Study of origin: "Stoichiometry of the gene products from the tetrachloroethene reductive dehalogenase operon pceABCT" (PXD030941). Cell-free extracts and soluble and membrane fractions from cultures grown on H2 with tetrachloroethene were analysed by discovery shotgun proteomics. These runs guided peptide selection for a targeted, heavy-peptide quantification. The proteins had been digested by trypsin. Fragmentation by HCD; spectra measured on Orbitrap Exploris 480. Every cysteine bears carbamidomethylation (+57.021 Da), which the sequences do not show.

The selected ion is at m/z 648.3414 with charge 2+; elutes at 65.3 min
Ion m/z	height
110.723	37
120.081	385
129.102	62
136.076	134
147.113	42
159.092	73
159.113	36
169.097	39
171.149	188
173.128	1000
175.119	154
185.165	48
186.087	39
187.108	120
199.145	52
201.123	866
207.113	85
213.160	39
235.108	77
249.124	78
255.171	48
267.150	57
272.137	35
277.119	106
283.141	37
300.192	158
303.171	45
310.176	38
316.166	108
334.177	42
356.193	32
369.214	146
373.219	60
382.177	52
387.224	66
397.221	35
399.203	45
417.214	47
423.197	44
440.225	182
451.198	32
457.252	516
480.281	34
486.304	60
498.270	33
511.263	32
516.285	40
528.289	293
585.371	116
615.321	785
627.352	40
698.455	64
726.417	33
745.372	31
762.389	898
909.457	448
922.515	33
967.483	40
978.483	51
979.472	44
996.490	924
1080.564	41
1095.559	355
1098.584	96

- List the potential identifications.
  SIVSFFSAPANR
Match confidence: 99%
Not ruled out: none in contention

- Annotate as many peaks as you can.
    120.081 immonium F
  159.113 int. VS-28
  169.097 int. AP
  173.128 a2
  175.119 y1
  185.165 int. IV-28
  186.087 int. AN
  187.108 int. VS
  201.123 b2
  207.113 int. SF-28
  213.160 int. IV
  235.108 int. SF
  272.137 y2-17
  283.141 int. PAN
  300.192 b3
  316.166 int. VSF-18
  334.177 int. VSF
  369.214 b4-18
  382.177 int. SFF
  387.224 b4
  440.225 y4-17
  457.252 y4
  511.263 y5-17
  516.285 b5-18
  528.289 y5
  615.321 y6
  762.389 y7
  909.457 y8
  978.483 y9-18
  979.472 y9-17
  996.490 y9
  1095.559 y10

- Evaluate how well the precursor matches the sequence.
  Compared with the calculated m/z (648.3408), the error amounts to +1.0 ppm.

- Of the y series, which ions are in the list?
  y1, y4, y5, y6, y7, y8, y9 and y10.